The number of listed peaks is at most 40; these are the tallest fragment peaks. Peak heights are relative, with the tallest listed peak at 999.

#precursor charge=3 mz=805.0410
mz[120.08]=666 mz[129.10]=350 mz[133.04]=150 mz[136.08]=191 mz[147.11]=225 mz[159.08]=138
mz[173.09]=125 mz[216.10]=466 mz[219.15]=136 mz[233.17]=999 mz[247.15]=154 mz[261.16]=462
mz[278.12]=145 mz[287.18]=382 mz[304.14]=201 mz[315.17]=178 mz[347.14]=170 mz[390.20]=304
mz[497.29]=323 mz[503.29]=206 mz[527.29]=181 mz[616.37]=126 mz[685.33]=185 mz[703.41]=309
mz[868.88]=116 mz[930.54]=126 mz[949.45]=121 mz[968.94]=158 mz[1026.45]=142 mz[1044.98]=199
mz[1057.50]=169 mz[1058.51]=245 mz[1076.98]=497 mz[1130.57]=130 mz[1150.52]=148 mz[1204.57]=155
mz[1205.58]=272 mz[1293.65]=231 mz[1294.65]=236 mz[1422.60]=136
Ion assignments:
120.08,imm. F
129.10,y1-H2O
136.08,imm. Y
147.11,y1
233.17,a2
261.16,b2
315.17,internal ADK
685.33,y5
868.88,y15++
949.45,y7
968.94,y17++
1026.45,y18++
1044.98,y19-CH4SO++
1057.50,y9-CH4SO
1076.98,y19++
1150.52,y20++
1422.60,y12
What it could be:
1) IFTDSLADKGEDGDTYYDM(ox)IK 0.90
PTMs: oxidation on M19
Chemical formula: C105H157N23O40S
Backbone bonds with an ion: 9 of 20
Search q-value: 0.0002
From protein: Metal ABC transporter substrate-binding protein (RAK27_11210, A0AAW9JX80)
Protein positions: 280-300
Order not fixed by the main ion series: S5-L6, A7-K9, G10-D14, T15-Y16, Y17-I20

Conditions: The peptides come from proteins digested with trypsin. Fragmentation: HCD; instrument: Q Exactive HF-X.